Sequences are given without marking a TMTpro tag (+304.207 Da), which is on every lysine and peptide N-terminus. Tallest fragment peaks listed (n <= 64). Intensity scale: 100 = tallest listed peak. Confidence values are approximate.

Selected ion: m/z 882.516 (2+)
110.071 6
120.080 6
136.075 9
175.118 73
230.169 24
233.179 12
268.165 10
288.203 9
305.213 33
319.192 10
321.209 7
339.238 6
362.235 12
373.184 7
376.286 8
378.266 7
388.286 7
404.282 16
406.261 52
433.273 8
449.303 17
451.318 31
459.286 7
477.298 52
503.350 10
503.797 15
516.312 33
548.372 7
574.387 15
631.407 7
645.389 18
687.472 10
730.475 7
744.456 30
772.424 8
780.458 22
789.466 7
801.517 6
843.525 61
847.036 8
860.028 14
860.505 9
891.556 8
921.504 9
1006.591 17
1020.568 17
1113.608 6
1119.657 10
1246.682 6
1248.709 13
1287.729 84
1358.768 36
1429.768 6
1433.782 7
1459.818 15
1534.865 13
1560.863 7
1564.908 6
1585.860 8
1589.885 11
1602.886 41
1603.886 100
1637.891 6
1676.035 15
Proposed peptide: TAPAVVYIEILDR, very strong, 99%
Modified residues: only the fixed ones
Calculated monoisotopic mass: 1763.0154 Da
Share of listed intensity explained: 51%
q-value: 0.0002
From protein: Serine protease HTRA2, mitochondrial (Htra2, Q9JIY5)
Location: 157-169
Species: Mus musculus
Labelled peaks:
  136.075 imm(Y)
  175.118 y1
  268.165 int. PAV
  305.213 whole tag
  378.266 a1
  406.261 b1
  449.303 a2
  459.286 b2-H2O
  477.298 b2
  516.312 y4
  645.389 b4
  744.456 b5
  843.525 b6
  921.504 y7
  1006.591 b7
  1020.568 y8
  1119.657 b8
  1248.709 b9
  1287.729 y11
  1358.768 y12

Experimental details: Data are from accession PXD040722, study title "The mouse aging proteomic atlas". In terms of species, the sample is from Mus musculus. Sample conditions: strain: C57BL/6J; genotype: wild type; mixed in run: ages 6, 15, 24 and 30 months. The enzyme used for digestion was trypsin. Measured on Orbitrap Fusion Lumos.